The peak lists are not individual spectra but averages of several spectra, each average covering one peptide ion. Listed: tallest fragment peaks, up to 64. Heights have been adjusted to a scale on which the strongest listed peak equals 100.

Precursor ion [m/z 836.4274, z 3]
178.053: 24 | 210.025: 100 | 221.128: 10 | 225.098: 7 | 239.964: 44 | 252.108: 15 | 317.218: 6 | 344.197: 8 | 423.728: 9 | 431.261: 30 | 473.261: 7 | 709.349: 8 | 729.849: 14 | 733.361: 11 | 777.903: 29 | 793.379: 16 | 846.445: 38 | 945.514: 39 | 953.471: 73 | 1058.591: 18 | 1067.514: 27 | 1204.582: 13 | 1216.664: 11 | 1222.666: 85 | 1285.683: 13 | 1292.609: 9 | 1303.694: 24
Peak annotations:
| m/z | ion |
|---|---|
| 317.22 | y3 |
| 431.26 | y4 |
| 709.35 | y6 |
| 953.47 | y8 |
| 1067.51 | y9 |
| 1204.58 | y10 |
| 733.36 | b7 |
| 846.45 | b8 |
| 423.73 | b8(2+) |
| 945.51 | b9 |
| 473.26 | b9(2+) |
| 1058.59 | b10 |
| 1216.66 | b12 |
| 1303.69 | b13 |
| 777.90 | b15(2+) |
| 1285.68 | b13-18 |
| 221.13 | a2 |
| 225.10 | SH internal |
| 252.11 | HN internal |
Putative IDs:
1. TFRAEAGIVISASHNPFYDNGIK	0.99
Protein: Phosphoglucosamine mutase (glmM, P31120); Protein's organism: Escherichia coli

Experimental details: The origin of the sample is Escherichia coli. Frag. method: HCD.